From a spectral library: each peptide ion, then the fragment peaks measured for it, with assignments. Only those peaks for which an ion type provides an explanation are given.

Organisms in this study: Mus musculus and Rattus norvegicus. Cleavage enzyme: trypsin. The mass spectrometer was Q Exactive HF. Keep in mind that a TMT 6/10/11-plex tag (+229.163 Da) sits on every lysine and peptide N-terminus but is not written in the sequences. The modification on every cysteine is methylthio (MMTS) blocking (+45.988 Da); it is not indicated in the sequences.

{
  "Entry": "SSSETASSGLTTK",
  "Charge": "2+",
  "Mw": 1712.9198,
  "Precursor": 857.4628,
  "ms2": [[230.169,1.00,"whole tag"],[317.200,0.16,"b1"],[376.273,0.41,"y1"],[404.230,0.12,"b2"],[578.368,0.18,"y3"],[592.311,0.19,"a4"],[620.304,0.23,"b4"],[703.349,0.15,"b5-H2O"],[721.354,0.22,"b5"],[748.469,0.16,"y5"],[848.455,0.36,"p-H2O²⁺"],[879.424,0.22,"b7"],[993.573,0.14,"y8"]]
}
Estimated probability: 99%

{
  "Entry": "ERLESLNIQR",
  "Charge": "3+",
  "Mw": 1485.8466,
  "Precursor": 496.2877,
  "ms2": [[112.086,0.17,"imm R-NH3"],[158.091,0.16,"y1-NH3"],[173.127,0.09,"int SL-CO"],[175.118,0.61,"y1"],[201.122,0.04,"int SL"],[230.169,1.00,"whole tag"],[258.158,0.09,"b2²⁺"],[286.149,0.11,"y2-NH3"],[303.176,0.05,"y2"],[359.210,0.38,"b1"],[379.222,0.14,"b4²⁺"],[422.738,0.04,"b5²⁺"],[479.282,0.04,"b6²⁺"],[490.284,0.09,"p-H2O³⁺"],[490.614,0.10,"p-NH3³⁺"],[498.285,0.23,"b2-NH3"],[513.274,0.05,"y4-NH3"],[530.302,0.19,"y4"],[536.300,0.44,"b7²⁺"],[592.841,0.16,"b8²⁺"],[611.370,0.16,"b3-NH3"],[643.381,0.13,"y5"],[656.868,0.11,"b9²⁺"],[730.414,0.16,"y6"],[740.409,0.12,"b4-NH3"],[827.443,0.09,"b5-NH3"],[972.546,0.04,"y8"],[1071.592,0.11,"b7"]]
}
Estimated probability: 99%

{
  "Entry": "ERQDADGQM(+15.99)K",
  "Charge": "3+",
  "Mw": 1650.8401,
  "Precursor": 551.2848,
  "ms2": [[112.086,0.02,"imm R-NH3"],[230.169,0.26,"whole tag"],[258.158,0.04,"b2²⁺"],[322.188,0.02,"b3²⁺"],[331.215,0.01,"a1"],[359.211,0.06,"b1"],[371.187,0.02,"b4-NH3²⁺"],[376.273,0.09,"y1"],[379.701,0.19,"b4²⁺"],[415.222,0.02,"b5²⁺"],[459.310,0.09,"y2-CH4SO"],[472.732,0.30,"b6²⁺"],[498.285,0.05,"b2-NH3"],[529.951,1.00,"p-CH4SO³⁺"],[545.279,0.02,"p-H2O³⁺"],[626.344,0.03,"b3-NH3"],[644.389,0.15,"y4-CH4SO"],[708.387,0.05,"y4"],[741.363,0.10,"b4-NH3"],[812.408,0.02,"b5-NH3"],[830.454,0.05,"y6-CH4SO"],[944.455,0.02,"b6"]]
}
Estimated probability: 99%

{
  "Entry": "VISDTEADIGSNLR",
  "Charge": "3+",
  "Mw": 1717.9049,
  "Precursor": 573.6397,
  "ms2": [[158.092,0.28,"y1-NH3"],[175.118,0.31,"y1"],[230.169,1.00,"whole tag"],[301.242,0.22,"a1"],[329.237,0.37,"b1"],[442.321,0.16,"b2"],[489.276,0.09,"y4"],[529.352,0.14,"b3"],[546.296,0.59,"y5"],[644.380,0.36,"b4"],[659.381,0.31,"y6"],[727.416,0.17,"b5-H2O"],[745.427,0.15,"b5"],[774.404,0.18,"y7"],[845.443,0.11,"y8"],[874.473,0.12,"b6"],[1060.539,0.15,"b8"]]
}
Estimated probability: 99%